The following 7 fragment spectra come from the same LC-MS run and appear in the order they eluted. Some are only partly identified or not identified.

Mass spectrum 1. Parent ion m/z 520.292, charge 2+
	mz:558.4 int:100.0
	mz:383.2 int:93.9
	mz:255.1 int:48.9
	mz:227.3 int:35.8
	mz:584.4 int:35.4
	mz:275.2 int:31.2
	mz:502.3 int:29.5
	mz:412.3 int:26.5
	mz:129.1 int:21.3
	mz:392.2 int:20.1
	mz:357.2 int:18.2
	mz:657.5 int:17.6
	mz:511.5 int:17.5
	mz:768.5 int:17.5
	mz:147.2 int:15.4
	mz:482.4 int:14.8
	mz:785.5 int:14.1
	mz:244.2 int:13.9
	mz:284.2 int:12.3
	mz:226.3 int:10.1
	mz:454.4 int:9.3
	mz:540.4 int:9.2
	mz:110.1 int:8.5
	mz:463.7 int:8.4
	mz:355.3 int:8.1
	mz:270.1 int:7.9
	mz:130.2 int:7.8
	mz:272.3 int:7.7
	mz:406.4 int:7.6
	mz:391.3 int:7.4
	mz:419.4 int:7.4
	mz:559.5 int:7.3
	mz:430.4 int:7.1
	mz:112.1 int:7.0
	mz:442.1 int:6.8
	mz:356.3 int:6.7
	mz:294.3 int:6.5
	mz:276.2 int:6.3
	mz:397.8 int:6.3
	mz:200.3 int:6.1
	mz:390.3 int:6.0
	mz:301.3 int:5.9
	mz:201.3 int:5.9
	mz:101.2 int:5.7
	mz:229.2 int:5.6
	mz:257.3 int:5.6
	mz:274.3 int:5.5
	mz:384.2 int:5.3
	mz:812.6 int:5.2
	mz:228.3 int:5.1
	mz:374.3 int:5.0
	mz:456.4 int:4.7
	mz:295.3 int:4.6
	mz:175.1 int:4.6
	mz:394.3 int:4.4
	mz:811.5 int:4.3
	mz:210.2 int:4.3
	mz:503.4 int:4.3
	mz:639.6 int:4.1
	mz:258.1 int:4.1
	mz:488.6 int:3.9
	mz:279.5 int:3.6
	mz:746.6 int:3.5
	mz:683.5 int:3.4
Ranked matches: unidentified

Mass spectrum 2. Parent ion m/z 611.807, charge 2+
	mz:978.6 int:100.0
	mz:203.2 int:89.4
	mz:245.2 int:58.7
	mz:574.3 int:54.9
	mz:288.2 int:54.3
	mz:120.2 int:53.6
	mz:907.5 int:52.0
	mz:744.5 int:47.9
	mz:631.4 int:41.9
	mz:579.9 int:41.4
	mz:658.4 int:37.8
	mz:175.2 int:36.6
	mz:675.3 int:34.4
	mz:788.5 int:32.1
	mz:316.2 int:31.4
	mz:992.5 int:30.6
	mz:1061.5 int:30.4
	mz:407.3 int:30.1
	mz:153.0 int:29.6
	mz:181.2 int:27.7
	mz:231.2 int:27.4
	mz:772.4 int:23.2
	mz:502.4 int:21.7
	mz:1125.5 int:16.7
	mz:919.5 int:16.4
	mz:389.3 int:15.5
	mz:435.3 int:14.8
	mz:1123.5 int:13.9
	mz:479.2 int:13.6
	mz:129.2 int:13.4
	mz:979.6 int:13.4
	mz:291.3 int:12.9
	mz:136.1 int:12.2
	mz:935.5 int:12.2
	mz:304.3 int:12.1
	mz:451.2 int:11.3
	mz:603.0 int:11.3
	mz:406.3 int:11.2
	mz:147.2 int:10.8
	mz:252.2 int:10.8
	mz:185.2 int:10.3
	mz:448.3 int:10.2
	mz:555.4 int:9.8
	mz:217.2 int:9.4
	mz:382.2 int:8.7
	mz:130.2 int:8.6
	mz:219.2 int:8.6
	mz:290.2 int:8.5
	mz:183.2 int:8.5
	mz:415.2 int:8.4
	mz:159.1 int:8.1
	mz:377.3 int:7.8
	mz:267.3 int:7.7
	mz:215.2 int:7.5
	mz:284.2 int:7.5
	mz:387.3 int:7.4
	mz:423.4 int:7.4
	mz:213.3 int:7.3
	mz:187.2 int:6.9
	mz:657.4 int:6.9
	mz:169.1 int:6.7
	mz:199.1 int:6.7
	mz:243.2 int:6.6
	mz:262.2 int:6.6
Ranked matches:
- [+26.0157]-GFGFITPADGSK: probable
Peak annotations: [(120.2, "Imm-F"), (129.2, "y1-H2O"), (147.2, "y1"), (203.2, "a2"), (213.3, "b2-H2O"), (217.2, "y2-NH3"), (231.2, "b2"), (288.2, "b3"), (291.3, "y3"), (389.3, "y4-NH3"), (406.3, "y4"), (407.3, "a4"), (435.3, "b4"), (574.3, "y6"), (603.0, "prec-H2O++"), (631.4, "b6-H2O"), (657.4, "y7-H2O"), (675.3, "y7"), (788.5, "y8"), (935.5, "y9"), (992.5, "y10")]

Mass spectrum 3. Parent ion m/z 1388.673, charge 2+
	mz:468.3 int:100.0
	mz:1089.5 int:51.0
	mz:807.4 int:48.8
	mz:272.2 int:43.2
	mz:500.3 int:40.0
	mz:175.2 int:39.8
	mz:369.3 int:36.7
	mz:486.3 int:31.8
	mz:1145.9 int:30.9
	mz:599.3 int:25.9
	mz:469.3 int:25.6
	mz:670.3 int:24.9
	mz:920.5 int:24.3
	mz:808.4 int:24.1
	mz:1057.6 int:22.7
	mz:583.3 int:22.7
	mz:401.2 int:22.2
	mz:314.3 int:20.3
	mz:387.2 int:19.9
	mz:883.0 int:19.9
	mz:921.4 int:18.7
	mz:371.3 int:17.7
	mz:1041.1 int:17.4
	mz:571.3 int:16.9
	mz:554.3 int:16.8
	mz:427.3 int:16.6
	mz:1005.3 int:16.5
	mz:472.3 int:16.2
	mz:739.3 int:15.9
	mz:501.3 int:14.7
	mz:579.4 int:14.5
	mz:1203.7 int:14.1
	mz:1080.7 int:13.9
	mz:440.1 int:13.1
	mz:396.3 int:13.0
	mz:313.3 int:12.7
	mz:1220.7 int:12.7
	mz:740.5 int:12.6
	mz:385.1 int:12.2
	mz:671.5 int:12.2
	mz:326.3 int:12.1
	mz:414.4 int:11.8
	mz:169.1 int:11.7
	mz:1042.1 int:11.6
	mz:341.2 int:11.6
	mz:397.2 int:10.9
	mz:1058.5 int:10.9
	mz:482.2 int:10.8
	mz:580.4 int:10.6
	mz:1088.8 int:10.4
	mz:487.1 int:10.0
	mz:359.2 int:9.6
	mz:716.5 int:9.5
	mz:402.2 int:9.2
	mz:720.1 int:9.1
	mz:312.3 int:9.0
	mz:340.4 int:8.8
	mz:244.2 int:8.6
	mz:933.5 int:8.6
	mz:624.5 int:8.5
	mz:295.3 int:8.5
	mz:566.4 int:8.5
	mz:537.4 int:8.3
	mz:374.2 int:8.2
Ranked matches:
- GDVVDLPAGSTPLDFAYHIHSDVGHR selected as M+1: secure
Peak annotations: [(175.2, "y1"), (244.2, "a3"), (272.2, "b3"), (312.3, "y2"), (369.3, "y3"), (371.3, "b4"), (468.3, "y4"), (469.3, "y4 13C"), (486.3, "b5"), (487.1, "b5 13C"), (571.3, "a6"), (583.3, "y5"), (599.3, "b6"), (670.3, "y6"), (671.5, "y6 13C"), (739.3, "a8"), (807.4, "y7"), (808.4, "y7 13C"), (920.5, "y8"), (1005.3, "y18++"), (1057.6, "y9"), (1058.5, "y9 13C"), (1145.9, "y21++"), (1220.7, "y10")]

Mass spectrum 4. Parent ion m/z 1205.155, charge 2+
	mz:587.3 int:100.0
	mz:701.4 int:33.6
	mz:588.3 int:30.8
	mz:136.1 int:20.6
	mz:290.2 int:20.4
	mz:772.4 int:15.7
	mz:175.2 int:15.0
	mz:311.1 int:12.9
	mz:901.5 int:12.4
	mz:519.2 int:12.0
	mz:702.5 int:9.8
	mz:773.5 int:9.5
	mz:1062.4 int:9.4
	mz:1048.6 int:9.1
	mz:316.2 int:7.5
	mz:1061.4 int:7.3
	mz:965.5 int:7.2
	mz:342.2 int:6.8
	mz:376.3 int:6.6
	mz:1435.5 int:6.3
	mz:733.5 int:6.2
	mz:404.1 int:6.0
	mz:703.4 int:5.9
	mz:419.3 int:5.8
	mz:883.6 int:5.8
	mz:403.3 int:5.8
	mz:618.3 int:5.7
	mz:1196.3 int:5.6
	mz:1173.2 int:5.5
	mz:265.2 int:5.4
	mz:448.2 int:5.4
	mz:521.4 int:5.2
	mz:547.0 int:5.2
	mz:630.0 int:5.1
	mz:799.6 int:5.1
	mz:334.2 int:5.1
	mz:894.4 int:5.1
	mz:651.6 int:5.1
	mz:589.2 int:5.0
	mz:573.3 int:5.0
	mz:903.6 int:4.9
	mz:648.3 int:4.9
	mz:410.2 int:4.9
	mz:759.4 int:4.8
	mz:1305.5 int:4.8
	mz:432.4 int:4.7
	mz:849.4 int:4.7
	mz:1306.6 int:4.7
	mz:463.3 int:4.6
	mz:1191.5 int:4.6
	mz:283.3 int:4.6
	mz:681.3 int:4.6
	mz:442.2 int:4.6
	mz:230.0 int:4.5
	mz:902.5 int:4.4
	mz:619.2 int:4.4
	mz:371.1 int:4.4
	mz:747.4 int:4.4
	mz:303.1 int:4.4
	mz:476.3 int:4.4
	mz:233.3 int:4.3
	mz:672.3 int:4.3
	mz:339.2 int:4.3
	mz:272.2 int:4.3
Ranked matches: none found

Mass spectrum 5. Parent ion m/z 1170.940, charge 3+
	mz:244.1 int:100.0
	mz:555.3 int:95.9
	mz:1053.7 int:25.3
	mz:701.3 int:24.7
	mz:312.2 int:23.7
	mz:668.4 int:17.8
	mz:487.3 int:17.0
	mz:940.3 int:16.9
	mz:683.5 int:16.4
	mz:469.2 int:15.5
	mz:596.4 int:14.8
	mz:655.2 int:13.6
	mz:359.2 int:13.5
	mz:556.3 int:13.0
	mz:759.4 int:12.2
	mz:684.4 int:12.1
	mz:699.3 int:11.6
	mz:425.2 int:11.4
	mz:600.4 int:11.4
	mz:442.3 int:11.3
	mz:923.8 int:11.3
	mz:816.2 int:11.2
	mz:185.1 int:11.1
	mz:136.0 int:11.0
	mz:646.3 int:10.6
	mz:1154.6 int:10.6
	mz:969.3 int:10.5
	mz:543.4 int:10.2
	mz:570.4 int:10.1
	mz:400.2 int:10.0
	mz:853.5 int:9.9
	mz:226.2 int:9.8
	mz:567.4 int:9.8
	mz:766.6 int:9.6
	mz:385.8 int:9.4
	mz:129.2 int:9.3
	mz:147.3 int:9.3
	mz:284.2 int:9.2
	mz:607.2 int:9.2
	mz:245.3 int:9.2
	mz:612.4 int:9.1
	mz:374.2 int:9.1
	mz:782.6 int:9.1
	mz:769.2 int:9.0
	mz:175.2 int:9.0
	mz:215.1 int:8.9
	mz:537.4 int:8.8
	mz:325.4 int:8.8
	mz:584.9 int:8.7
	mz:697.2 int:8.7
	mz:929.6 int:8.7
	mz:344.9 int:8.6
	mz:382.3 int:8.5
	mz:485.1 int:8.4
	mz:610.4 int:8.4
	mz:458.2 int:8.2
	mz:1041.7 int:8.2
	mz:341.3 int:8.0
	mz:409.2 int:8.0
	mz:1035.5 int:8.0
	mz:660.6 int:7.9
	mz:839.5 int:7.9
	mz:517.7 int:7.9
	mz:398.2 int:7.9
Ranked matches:
- TIATENAPAAIGPYVQGVDLGSMVITSGQIPVDPK selected as M+1: uncertain
- TIATENAPAAIGPYVQ[+0.9840]GVDLGSMVITSGQIPVDPK: outside chance
Peak annotations (best match): [(136.0, "Imm-Y"), (215.1, "b2"), (244.1, "y2"), (359.2, "y3"), (458.2, "y4"), (555.3, "y5"), (556.3, "y5 13C"), (668.4, "y6"), (701.3, "b7"), (853.5, "y8"), (1041.7, "y10"), (1053.7, "b11"), (1154.6, "y11")]

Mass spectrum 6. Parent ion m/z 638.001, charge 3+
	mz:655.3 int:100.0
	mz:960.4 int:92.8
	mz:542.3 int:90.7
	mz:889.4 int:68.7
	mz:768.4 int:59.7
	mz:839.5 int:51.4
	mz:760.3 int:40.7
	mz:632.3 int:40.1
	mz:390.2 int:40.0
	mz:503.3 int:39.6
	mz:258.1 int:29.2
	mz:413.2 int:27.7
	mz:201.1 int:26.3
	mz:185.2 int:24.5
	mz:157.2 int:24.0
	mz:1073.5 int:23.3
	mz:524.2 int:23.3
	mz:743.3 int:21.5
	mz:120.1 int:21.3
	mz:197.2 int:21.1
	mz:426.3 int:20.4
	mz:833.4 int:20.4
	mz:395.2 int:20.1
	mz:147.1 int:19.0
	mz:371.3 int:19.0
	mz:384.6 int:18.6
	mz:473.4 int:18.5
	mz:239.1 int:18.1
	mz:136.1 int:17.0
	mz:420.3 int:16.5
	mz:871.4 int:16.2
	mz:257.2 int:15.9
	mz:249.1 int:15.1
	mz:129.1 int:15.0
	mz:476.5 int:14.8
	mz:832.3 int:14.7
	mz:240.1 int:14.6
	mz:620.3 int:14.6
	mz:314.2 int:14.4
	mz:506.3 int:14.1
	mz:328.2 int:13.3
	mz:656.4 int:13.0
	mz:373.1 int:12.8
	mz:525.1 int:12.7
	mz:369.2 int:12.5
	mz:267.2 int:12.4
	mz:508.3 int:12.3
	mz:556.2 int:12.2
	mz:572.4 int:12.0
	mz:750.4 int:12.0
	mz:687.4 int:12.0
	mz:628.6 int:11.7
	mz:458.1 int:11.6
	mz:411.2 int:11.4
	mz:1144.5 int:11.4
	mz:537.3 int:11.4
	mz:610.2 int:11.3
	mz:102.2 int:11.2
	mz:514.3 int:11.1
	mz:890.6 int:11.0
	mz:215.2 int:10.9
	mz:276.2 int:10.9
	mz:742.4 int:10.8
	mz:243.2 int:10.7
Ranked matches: unidentified

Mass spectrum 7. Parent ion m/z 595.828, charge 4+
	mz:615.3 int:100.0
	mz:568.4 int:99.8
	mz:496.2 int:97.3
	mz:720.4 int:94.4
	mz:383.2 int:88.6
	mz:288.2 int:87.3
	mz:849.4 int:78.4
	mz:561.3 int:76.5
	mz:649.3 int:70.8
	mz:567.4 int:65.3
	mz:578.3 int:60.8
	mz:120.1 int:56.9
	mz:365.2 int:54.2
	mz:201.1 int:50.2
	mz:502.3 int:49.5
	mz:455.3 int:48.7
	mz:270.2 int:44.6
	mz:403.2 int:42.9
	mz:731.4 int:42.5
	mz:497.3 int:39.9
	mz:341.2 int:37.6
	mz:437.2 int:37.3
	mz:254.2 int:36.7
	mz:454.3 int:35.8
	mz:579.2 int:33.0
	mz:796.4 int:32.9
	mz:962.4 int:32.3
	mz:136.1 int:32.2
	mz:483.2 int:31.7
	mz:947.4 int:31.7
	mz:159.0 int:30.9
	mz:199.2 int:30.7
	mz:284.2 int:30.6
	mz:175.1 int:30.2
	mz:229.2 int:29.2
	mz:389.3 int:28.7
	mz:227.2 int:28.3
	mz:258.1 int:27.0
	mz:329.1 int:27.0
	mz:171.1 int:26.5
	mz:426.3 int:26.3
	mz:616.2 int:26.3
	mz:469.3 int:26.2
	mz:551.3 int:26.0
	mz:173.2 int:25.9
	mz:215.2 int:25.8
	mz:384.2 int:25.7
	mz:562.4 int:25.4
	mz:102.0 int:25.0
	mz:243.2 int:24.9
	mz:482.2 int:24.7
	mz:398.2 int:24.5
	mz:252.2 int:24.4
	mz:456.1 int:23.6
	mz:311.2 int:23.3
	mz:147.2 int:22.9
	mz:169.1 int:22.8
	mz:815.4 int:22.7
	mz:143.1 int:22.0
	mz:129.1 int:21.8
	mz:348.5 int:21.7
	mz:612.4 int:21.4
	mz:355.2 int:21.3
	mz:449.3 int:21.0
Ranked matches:
- [+26.0157]-AGVSNLLDILSAVTGQSIPELEK: uncertain
Peak annotations: [(129.1, "y1-H2O"), (147.2, "y1"), (171.1, "b4++"), (254.2, "b3"), (341.2, "b4"), (389.3, "y3"), (437.2, "b5-H2O"), (455.3, "b5"), (551.3, "b6-NH3 or y10++"), (568.4, "b6"), (615.3, "y5"), (616.2, "y5 13C"), (796.4, "b8"), (815.4, "y7")]

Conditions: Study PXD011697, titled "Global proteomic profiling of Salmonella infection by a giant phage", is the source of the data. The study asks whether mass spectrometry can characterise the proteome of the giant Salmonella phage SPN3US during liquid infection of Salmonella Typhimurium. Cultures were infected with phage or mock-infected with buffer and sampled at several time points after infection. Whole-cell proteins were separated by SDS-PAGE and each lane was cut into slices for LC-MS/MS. The sample: organism: Salmonella enterica serovar Typhimurium; material: cells; medium: M9CA medium with glucose. Digestion was done with trypsin. The data come from Orbitrap Fusion Lumos. Fragment masses are of low resolution, good to about 0.5 m/z.